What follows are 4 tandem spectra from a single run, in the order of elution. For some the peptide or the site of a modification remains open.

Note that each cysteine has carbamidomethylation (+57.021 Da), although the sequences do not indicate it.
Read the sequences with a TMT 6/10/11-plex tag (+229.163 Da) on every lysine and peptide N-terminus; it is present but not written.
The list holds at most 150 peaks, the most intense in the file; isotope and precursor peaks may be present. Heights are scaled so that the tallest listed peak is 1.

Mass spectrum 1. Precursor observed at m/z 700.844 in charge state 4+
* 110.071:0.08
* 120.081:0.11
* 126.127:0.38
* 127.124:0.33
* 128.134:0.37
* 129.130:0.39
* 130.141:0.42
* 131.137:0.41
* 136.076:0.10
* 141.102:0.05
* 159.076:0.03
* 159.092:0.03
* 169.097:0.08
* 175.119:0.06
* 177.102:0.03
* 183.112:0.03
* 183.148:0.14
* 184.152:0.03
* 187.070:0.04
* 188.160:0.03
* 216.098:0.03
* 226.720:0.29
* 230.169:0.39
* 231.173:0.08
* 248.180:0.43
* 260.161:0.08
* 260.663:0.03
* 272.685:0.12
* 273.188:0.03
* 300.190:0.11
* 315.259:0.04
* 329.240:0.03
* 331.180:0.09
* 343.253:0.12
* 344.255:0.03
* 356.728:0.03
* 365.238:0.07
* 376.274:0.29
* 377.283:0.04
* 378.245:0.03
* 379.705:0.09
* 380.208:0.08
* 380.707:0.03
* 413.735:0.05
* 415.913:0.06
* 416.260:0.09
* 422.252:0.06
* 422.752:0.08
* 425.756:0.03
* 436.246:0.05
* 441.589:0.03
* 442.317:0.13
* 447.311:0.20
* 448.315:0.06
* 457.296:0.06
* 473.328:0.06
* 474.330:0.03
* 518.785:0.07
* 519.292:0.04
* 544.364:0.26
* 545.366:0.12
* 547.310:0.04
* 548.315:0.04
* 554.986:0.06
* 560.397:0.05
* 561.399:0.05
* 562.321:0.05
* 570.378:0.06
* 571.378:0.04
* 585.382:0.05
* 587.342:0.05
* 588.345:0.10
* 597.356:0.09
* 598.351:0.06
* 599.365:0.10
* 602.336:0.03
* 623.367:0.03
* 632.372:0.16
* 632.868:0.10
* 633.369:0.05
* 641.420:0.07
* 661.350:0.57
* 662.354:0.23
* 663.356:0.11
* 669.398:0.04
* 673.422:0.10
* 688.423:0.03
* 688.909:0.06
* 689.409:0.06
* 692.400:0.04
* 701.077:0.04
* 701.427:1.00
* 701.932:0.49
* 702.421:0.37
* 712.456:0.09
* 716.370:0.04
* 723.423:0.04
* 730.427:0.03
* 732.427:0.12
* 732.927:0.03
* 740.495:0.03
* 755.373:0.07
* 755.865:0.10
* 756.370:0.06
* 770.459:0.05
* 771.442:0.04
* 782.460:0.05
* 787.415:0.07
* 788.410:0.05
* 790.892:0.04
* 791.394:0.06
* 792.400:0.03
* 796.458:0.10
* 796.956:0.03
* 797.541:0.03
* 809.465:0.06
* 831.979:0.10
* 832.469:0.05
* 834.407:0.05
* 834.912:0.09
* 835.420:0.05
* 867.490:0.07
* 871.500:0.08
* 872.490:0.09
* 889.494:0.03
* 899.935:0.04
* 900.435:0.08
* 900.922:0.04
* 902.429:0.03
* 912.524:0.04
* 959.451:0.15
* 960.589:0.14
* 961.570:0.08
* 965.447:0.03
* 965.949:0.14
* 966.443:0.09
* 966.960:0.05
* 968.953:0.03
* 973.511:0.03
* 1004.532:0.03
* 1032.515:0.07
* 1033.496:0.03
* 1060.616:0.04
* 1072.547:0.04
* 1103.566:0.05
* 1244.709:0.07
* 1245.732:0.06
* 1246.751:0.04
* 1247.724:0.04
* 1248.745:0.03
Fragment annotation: y1 +K = 376.274, y2 +A = 447.311, y3 +P = 544.364, y3(2+) = 272.685, y4 +E = 673.422, y5 +G = 730.427, y13(2+) = 755.373, y14(2+) +A = 790.892, y15(2+) +S = 834.407, y16(2+) +M = 899.935, y17(2+) +M = 965.447, b3 +M[Oxidation]GI = 547.310, b4 +N = 661.350, b6 +PI = 871.500, b4-CH4SO = 597.356, internal SAG = 216.098, intact tag = 230.169, tag reporter = 126.127, tag reporter = 127.124, tag reporter = 128.134, tag reporter = 129.130, tag reporter = 130.141, tag reporter = 131.137, intact tag isotope = 231.173, y3(2+) isotope = 273.188, y1 isotope = 377.283, y2 isotope = 448.315, y3 isotope = 545.366, b4-CH4SO isotope = 598.351, b4 isotope = 662.354, b4 2nd isotope = 663.356, y13(2+) isotope = 755.865, y13(2+) 2nd isotope = 756.370, y14(2+) isotope = 791.394, y15(2+) isotope = 834.912, y15(2+) 2nd isotope = 835.420
Top candidate: M[Oxidation]GINPIMMSAGELESGNAGEPAK with a sodium ion in place of a proton (+21.982 Da); the site is not settled 0.90

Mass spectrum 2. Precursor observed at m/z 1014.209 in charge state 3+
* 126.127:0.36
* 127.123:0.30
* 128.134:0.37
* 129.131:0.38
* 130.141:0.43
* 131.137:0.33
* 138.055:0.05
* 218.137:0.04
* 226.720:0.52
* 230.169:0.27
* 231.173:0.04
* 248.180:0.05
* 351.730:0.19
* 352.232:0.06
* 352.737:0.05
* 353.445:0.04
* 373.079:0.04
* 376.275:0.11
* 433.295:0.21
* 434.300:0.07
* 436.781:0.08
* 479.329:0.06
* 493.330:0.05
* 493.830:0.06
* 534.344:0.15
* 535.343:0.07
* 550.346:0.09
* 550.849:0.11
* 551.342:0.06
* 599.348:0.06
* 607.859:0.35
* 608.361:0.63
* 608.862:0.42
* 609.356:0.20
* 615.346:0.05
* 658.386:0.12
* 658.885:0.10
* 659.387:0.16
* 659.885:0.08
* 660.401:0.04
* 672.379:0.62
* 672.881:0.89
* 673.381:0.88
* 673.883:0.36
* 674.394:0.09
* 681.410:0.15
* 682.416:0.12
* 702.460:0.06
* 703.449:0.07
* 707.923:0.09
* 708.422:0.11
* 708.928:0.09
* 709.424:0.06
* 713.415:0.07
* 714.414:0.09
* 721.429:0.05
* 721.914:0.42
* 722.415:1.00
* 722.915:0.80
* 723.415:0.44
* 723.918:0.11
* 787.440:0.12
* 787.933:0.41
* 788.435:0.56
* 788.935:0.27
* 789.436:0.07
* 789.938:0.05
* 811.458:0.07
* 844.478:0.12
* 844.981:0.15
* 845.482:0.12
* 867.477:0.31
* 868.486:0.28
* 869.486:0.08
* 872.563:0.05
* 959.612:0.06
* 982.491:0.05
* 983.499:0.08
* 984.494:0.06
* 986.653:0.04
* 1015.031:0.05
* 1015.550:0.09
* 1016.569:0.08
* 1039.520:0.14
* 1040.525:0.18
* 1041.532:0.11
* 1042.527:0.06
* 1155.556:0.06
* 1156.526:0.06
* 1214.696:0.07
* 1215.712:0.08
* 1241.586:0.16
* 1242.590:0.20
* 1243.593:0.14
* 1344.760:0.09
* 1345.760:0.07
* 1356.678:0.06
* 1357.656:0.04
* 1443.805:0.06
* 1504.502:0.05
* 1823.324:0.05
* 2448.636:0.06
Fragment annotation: y1 +K = 376.275, y2 +G = 433.295, y3 +T = 534.344, y4 +F = 681.410, y6 +GE = 867.477, y7 +N[Deamidated] = 982.491, y8 +G = 1039.520, y10 +SD = 1241.586, b2 +KD = 702.460, b2(2+) = 351.730, b4 +LG = 872.563, b4(2+) = 436.781, b5(2+) +I = 493.330, b6(2+) +N = 550.346, b7 +D = 1214.696, b7(2+) = 607.859, b8(2+) +E = 672.379, b9(2+) +V = 721.914, b10(2+) +M = 787.440, b7-NH3(2+) = 599.348, intact tag = 230.169, tag reporter = 126.127, tag reporter = 127.123, tag reporter = 128.134, tag reporter = 129.131, tag reporter = 130.141, tag reporter = 131.137, intact tag isotope = 231.173, b2(2+) isotope = 352.232, b2(2+) 2nd isotope = 352.737, y2 isotope = 434.300, b5(2+) isotope = 493.830, y3 isotope = 535.343, b6(2+) isotope = 550.849, b6(2+) 2nd isotope = 551.342, b8(2+) isotope = 672.881, b8(2+) 2nd isotope = 673.381, b8(2+) 3rd isotope = 673.883, y4 isotope = 682.416, y6 isotope = 868.486, y6 2nd isotope = 869.486, y8 isotope = 1040.525, y8 2nd isotope = 1041.532, y8 3rd isotope = 1042.527, b7 isotope = 1215.712, y10 isotope = 1242.590, y10 2nd isotope = 1243.593
Top candidate: KDLGINDEVMLLSDGN[Deamidated]GEFTGK 0.95
Formula: C124[13C]12H221N28[15N]3O44S; Calculated monoisotopic mass: 3039.6043 Da; Share of listed intensity explained: 53%

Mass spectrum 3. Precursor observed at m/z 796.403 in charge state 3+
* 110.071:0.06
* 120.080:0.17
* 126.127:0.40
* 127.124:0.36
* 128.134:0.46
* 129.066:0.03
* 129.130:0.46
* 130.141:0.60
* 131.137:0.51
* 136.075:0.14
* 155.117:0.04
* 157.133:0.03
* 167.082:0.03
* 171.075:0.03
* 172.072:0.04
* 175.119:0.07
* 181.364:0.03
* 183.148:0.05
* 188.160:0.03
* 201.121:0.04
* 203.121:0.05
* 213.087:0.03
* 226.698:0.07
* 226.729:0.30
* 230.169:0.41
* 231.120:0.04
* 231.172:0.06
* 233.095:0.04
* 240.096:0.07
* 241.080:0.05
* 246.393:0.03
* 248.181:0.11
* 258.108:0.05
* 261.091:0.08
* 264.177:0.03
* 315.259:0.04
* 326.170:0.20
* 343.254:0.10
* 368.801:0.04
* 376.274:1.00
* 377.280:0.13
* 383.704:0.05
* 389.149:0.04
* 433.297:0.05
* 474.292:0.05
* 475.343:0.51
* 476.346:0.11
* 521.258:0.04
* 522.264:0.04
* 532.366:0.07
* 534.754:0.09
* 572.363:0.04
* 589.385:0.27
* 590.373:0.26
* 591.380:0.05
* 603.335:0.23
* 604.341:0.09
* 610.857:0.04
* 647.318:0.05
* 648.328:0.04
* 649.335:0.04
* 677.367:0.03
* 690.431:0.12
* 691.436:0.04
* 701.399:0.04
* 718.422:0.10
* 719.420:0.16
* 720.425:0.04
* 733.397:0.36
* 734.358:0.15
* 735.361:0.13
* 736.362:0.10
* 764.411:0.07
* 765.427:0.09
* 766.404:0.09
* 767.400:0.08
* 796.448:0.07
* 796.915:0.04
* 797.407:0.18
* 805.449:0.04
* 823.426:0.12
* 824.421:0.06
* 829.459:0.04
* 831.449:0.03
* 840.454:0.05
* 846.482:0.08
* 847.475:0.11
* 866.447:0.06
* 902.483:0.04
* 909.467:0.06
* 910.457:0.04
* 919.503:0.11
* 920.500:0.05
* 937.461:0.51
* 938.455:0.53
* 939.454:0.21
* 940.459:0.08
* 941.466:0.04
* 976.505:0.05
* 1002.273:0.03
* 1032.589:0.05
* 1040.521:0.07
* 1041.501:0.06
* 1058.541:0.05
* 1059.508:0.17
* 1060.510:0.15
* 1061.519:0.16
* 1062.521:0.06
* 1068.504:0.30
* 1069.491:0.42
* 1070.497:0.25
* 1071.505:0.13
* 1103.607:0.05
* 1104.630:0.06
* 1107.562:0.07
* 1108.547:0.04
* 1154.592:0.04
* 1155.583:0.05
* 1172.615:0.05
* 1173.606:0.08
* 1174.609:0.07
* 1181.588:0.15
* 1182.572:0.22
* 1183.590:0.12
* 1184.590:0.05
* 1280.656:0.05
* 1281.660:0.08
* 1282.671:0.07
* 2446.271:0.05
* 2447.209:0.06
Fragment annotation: y1 +K = 376.274, y2 +V = 475.343, y3 +N[Deamidated] = 590.373, y4 +E = 719.420, y5 +Q = 847.475, y6 +E = 976.505, y7 +M = 1107.562, b1 +L = 343.254, b2 +M = 474.292, b3 +E = 603.335, b4 +Y = 766.404, b5 +G = 823.426, b6 +N = 937.461, b7 +M = 1068.504, b8 +L = 1181.588, b9 +V = 1280.656, y3-H2O = 572.363, y4-H2O = 701.399, y5-H2O = 829.459, a1 = 315.259, a6 = 909.467, a7 = 1040.521, internal MEQ = 389.149, Y immonium = 136.075, intact tag = 230.169, tag reporter = 126.127, tag reporter = 127.124, tag reporter = 128.134, tag reporter = 129.130, tag reporter = 130.141, tag reporter = 131.137, intact tag isotope = 231.172, y1 isotope = 377.280, y2 isotope = 476.346, y3 isotope = 591.380, b3 isotope = 604.341, y4 isotope = 720.425, b4 isotope = 767.400, b5 isotope = 824.421, a6 isotope = 910.457, b6 isotope = 938.455, b6 2nd isotope = 939.454, b6 3rd isotope = 940.459, y7 isotope = 1108.547
Top candidate: LMEYGNMLVMEQEN[Deamidated]VK 0.90 or LMEYGNMLVMEQ[Deamidated]ENVK 0.10
Same sequence; the site is what is uncertain.
Formula: C98[13C]8H173N21[15N]2O32S3; Calculated monoisotopic mass: 2386.1988 Da; Share of listed intensity explained: 55%

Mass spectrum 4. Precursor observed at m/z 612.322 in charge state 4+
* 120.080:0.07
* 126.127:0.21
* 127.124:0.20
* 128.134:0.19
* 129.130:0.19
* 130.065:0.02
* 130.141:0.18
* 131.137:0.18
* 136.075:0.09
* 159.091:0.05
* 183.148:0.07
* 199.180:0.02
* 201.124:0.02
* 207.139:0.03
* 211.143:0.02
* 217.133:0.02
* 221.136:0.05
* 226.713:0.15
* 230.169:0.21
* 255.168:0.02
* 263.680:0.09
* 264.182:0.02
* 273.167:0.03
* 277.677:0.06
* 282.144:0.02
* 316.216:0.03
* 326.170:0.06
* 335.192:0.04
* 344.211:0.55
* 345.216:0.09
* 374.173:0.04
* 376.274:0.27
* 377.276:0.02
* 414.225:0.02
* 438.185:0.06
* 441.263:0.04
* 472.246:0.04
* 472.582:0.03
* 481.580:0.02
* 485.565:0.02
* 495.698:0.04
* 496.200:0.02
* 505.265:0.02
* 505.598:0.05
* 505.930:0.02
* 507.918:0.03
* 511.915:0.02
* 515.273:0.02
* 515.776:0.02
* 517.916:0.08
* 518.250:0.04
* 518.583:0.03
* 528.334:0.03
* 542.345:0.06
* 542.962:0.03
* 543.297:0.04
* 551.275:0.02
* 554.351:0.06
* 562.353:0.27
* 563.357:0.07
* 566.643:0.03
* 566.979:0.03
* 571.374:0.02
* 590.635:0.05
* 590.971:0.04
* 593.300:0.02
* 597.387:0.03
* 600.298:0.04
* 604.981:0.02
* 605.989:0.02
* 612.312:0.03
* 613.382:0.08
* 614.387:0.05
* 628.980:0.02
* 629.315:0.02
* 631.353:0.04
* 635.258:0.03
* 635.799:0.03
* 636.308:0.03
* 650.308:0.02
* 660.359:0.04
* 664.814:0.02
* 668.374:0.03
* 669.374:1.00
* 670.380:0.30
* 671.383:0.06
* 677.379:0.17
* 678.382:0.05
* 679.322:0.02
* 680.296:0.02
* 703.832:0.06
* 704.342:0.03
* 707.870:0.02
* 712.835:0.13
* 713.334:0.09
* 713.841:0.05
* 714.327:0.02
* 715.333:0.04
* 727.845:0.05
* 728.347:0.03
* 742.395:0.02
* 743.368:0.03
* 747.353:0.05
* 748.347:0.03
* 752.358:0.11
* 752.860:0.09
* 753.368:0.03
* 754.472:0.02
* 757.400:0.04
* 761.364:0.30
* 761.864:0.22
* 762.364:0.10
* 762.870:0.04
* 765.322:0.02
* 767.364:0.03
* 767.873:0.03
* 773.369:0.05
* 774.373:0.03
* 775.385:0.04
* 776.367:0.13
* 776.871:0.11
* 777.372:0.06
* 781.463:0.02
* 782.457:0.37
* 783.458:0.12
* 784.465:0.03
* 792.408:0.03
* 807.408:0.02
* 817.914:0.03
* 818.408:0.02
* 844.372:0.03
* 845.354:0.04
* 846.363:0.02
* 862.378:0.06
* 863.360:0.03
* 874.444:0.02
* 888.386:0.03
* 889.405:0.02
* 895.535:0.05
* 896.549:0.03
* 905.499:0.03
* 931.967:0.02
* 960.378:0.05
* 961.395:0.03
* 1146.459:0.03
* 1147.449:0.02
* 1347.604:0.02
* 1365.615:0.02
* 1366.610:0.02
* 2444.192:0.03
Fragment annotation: none made
Top candidate: no reliable match

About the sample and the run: The sample derives from Arabidopsis thaliana. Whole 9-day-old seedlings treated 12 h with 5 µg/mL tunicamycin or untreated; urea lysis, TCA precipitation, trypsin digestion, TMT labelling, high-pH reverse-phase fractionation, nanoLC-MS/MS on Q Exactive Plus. Conditions of this sample: material: whole seedlings. The proteins had been digested by trypsin. Acquired with HCD fragmentation.